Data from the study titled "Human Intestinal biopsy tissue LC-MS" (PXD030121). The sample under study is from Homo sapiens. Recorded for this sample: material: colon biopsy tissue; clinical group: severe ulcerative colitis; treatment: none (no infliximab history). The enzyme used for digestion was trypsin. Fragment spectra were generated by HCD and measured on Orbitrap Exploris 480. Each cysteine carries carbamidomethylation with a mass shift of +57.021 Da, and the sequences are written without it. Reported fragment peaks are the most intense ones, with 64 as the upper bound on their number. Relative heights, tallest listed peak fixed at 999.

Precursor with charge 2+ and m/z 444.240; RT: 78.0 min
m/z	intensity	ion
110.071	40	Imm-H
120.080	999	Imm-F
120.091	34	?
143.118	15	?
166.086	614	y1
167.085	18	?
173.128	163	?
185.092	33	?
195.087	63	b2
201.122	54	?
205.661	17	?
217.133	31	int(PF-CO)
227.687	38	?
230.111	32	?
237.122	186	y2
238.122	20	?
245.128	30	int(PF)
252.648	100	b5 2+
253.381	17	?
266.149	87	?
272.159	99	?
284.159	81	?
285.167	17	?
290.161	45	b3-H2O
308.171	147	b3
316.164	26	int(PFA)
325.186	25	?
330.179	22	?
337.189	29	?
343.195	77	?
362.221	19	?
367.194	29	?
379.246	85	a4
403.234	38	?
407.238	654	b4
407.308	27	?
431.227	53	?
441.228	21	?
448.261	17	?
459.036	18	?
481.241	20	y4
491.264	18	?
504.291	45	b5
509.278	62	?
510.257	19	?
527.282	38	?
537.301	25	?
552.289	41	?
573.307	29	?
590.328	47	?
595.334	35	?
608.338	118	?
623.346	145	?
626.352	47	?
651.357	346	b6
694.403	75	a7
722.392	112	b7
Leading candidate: HGLVPFAF - 98%
Modified residues: none | Elemental formula: C45H62N10O9 | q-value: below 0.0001 | Protein: Serine/arginine-rich splicing factor 9 (SRSF9, Q13242) | Residues: 49-56 | Peptide ends: one end was not made by the enzyme | Order not fixed by the main ion series: H1-G2